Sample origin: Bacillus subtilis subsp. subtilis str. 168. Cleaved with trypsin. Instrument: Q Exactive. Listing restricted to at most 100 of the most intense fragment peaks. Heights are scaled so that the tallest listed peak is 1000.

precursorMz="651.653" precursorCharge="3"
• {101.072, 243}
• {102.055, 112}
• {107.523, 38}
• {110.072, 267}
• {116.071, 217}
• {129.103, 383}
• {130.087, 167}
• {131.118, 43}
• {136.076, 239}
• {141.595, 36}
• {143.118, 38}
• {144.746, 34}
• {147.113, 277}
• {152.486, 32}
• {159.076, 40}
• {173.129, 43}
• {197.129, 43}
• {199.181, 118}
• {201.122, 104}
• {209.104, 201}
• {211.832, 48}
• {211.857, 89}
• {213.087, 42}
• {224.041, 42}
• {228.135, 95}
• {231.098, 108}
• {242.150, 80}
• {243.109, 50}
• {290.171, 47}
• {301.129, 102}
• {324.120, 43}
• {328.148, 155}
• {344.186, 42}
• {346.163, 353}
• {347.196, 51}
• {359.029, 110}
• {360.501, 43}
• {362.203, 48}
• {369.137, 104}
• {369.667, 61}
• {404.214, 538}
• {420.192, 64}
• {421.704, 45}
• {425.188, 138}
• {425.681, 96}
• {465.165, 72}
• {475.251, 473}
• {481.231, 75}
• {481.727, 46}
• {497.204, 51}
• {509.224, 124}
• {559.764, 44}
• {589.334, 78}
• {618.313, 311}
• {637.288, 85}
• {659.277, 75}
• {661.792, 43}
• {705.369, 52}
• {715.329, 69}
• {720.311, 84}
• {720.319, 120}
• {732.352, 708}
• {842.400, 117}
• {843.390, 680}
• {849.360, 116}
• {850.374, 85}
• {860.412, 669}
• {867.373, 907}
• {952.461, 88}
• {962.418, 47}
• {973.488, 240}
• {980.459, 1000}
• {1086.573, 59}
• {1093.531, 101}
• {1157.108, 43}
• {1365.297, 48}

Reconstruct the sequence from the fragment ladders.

Given a precursor m/z of 651.653 and a charge of 3+, the neutral mass equals 1951.937 Da.

The y ladder begins at 19.018 (water plus a proton) and is read from the C-terminus:
y1 147.113: +128.095 = K
y2 290.171: +143.058 = E(+14.02)
y3 347.196: +57.025 = G
y4 404.214: +57.018 = G
y5 475.251: +71.037 = A
y6 618.313: +143.062 = E(+14.02)
y7 732.352: +114.039 = N
y8 860.412: +128.060 = Q
y9 973.488: +113.076 = L/I
y10 1086.573: +113.085 = L/I
Subtract the last y ion from the whole peptide (MH+): 866.37 = residues not identified by this step

From a start of one proton (1.007), the b ions read from the N-terminal end:
b2 209.104: +208.097 = possibly A + H (order not shown)
b3 346.163: +137.059 = H
b4 509.224: +163.061 = Y
b5 637.288: +128.064 = Q
b7 867.373: +230.085 = possibly E + T (order not shown)
b8 980.459: +113.086 = L/I
b9 1093.531: +113.072 = L/I

Putting the steps together: (208.097 Da)HYQ(230.085 Da)LLQNE[Methyl]AGGE[Methyl]K. This is not a full sequence. Mass does not tell L from I, so L stands for either.

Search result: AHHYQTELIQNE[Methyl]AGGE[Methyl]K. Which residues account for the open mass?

208.097 = AH (calculated 208.096)
230.085 = TE (calculated 230.090)
The peptide's calculated mass is 1951.939 Da.

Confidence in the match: 90%
Marked peaks: 147.113 (y1), 290.171 (y2), 347.196 (y3), 404.214 (y4), 475.251 (y5), 618.313 (y6), 732.352 (y7), 860.412 (y8), 973.488 (y9), 1086.573 (y10), 209.104 (b2), 346.163 (b3), 509.224 (b4), 637.288 (b5), 369.667 (b6 2+), 867.373 (b7), 980.459 (b8), 1093.531 (b9), 129.103 (y1-H2O), 130.087 (y1-NH3), 715.329 (y7-NH3), 842.400 (y8-H2O), 843.390 (y8-NH3), 421.704 (y8-H2O 2+), 328.148 (b3-H2O), 720.319 (b6-H2O), 849.360 (b7-H2O), 425.188 (b7-H2O 2+), 425.681 (b7-NH3 2+), 481.727 (b8-H2O 2+), 481.231 (a4), 952.461 (a8), 213.087 (int TE-H2O), 231.098 (int TE), 242.150 (int IQ), 243.109 (int QN), 301.129 (int HY), 101.072 (immonium Q), 102.055 (immonium E), 110.072 (immonium H), 136.076 (immonium Y)